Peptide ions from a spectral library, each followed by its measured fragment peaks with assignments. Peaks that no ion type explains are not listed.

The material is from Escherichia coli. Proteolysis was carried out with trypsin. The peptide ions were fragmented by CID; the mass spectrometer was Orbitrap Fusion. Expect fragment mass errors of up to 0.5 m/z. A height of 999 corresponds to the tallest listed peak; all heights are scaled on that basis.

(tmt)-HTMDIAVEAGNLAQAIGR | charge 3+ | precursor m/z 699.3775
Peak: 232.10 / 90 y2
Peak: 416.22 / 59 y4
Peak: 615.24 / 137 y6
Peak: 741.78 / 142 b12^2
Peak: 899.57 / 70 y9
Peak: 933.45 / 999 b16^2
Peak: 961.47 / 96 b17^2
Peak: 970.53 / 60 y10
Certainty: 0.95

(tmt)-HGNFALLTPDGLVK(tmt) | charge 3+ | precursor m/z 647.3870
Peak: 376.24 / 779 y1
Peak: 429.34 / 682 y6^2
Peak: 435.25 / 134 b6^2
Peak: 491.76 / 430 b7^2
Peak: 533.36 / 579 b8-H2O^2
Peak: 542.40 / 999 b8^2
Peak: 581.77 / 176 b9-H2O^2
Peak: 590.77 / 204 b9^2
Peak: 628.46 / 154 y10^2 or y4-NH3
Peak: 733.29 / 349 b12^2
Peak: 760.42 / 197 y5
Peak: 782.88 / 610 b13^2
Peak: 857.49 / 939 y6
Peak: 858.52 / 320 y6 iso1
Peak: 869.43 / 229 b6
Peak: 958.48 / 157 y7
Peak: 1083.54 / 345 b8
Peak: 1084.46 / 166 b8 iso1
Certainty: 0.98

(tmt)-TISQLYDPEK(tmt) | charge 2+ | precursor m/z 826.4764
Peak: 376.24 / 105 y1
Peak: 444.22 / 41 b2
Peak: 531.30 / 27 b3
Peak: 602.38 / 781 y3
Peak: 603.33 / 151 y3 iso1
Peak: 659.30 / 58 b4
Peak: 717.38 / 42 y4
Peak: 718.31 / 14 y4 iso1
Peak: 772.50 / 109 b5
Peak: 773.53 / 21 b5 iso1
Peak: 817.55 / 127 parent-H2O^2
Peak: 880.39 / 49 y5
Peak: 935.51 / 75 b6
Peak: 936.40 / 17 b6 iso1
Peak: 993.56 / 38 y6
Peak: 1032.60 / 27 b7-H2O
Peak: 1050.55 / 999 b7
Peak: 1051.65 / 190 b7 iso1
Peak: 1104.51 / 20 y7-NH3
Peak: 1208.65 / 61 y8
Peak: 1276.60 / 37 b9
Peak: 1321.58 / 22 y9
Peak: 1322.53 / 13 y9 iso1
Certainty: 0.99